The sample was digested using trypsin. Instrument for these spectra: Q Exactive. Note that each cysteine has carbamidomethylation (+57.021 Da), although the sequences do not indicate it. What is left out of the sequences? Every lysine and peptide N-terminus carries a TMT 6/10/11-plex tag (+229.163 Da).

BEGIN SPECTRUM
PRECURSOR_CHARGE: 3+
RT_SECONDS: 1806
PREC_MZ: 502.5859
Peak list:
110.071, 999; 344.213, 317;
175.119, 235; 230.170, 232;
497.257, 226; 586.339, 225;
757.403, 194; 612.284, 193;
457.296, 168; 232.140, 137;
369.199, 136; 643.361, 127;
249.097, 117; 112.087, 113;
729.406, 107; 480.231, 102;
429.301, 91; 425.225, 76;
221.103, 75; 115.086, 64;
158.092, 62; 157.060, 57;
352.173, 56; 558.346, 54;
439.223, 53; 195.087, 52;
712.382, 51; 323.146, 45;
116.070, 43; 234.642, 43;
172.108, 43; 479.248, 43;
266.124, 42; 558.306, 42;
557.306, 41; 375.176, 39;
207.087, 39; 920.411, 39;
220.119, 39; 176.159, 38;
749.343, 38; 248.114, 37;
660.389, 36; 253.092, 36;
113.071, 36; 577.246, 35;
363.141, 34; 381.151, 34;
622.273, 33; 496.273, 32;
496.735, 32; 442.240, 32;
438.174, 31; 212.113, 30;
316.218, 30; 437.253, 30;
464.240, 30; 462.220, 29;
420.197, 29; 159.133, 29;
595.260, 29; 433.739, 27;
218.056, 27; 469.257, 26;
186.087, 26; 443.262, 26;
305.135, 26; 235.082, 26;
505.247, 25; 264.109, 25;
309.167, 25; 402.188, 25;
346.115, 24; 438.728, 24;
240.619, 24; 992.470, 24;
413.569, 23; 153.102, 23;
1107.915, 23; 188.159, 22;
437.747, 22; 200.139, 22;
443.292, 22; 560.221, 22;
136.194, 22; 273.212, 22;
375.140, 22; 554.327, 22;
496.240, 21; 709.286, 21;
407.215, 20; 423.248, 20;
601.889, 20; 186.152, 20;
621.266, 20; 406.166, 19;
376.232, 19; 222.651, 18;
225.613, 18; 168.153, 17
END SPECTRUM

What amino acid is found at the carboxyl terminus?
Arginine, i.e. R.

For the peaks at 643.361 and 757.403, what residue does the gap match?
The step is 114.042; asparagine (N) has residue mass 114.043 and matches it.

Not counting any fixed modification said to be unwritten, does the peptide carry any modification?
No, nothing to report.

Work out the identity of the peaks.
H immonium	110.07
R-NH3 immonium	112.09
y(1)-NH3	158.09
y(1)	175.12
internal HG	195.09
whole tag	230.17
y(2)	232.14
y(4)-NH3 2+	240.62
internal HD	253.09
internal QH	266.12
a(1)	316.22
internal QHG	323.15
b(1)	344.21
y(3)-NH3	352.17
y(3)	369.20
y(6) 2+	375.18
internal HDQ	381.15
a(2)	429.30
internal EGNH	438.17
b(6)-H2O 2+	438.73
b(6)-NH3 2+	439.22
b(2)	457.30
y(4)-H2O	479.25
y(4)-NH3	480.23
b(7)-H2O 2+	496.24
b(7)-NH3 2+	496.74
y(4)	497.26
b(7) 2+	505.25
a(3)	558.35
b(3)	586.34
y(5)-NH3	595.26
y(5)	612.28
b(4)	643.36
a(5)	729.41
y(6)	749.34
b(5)	757.40
y(8)	920.41
b(7)-NH3	992.47

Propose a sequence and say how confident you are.
NLEGNHDQHGR, 0.99

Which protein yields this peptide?
Dedicator of cytokinesis protein 7 (DOCK7, Q96N67), residues 831 to 841.

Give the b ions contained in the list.
b1, b2, b3, b4, b5 and b7.

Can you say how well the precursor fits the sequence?
The calculated m/z comes out at 502.5851, for an error of +1.6 ppm.

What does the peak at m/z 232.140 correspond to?
For m/z 232.140, the assignment is y(2): the last 2 residues (GR), charge 1+.